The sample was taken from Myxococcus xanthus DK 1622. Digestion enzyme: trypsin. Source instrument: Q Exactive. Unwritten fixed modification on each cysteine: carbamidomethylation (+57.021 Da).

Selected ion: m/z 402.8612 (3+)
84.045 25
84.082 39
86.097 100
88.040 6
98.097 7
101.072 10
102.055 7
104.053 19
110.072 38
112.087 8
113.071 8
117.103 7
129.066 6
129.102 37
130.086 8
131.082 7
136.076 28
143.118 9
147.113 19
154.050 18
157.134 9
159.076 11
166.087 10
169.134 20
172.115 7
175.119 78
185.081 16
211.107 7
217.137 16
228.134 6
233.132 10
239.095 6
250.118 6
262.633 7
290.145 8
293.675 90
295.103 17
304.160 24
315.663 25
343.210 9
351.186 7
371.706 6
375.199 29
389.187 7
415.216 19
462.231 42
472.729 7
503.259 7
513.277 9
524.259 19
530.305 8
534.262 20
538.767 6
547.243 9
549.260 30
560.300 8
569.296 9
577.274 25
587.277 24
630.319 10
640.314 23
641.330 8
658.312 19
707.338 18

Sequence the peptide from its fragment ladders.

The neutral mass is 1205.562 Da for the 3+ precursor at m/z 402.8612.

From a start of water plus a proton (19.018), the y ions read from the C-terminal end:
y1 175.119: +156.101 = R
y2 304.160: +129.041 = E
y3 375.199: +71.039 = A
y4 462.231: +87.032 = S
y5 549.260: +87.029 = S
y7 707.338: +158.078 = a gap, perhaps A + S, or G + T
Intact peptide (MH+) less the final y ion: 499.23 = an unread stretch

The b ions, taken from the N-terminus, build up from a proton (1.007):
b ion 587.277: +586.270 = an unread stretch
b ion 658.312: +71.035 = A

The complement of y 707.338 lies 87.04 from b 587.277: S

Putting the steps together: (499.23 Da)SASSAER. This is not a full sequence.

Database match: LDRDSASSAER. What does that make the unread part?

- LDRD: calculated 499.239, observed 499.23
Whole peptide: calculated 1205.564 Da, measured 1205.562.

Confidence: almost certain, 99%
Peak assignments: immonium E-H2O at 84.045 | immonium L/I at 86.097 | immonium D at 88.040 | immonium E at 102.055 | immonium R-NH3 at 112.087 | y1 at 175.119 | b2-H2O at 211.107 | y2 at 304.160 | y3 at 375.199 | y4 at 462.231 | y10++ at 547.243 | y5 at 549.260 | b5 at 587.277 | a6 at 630.319 | b6-H2O at 640.314 | b6 at 658.312 | y7 at 707.338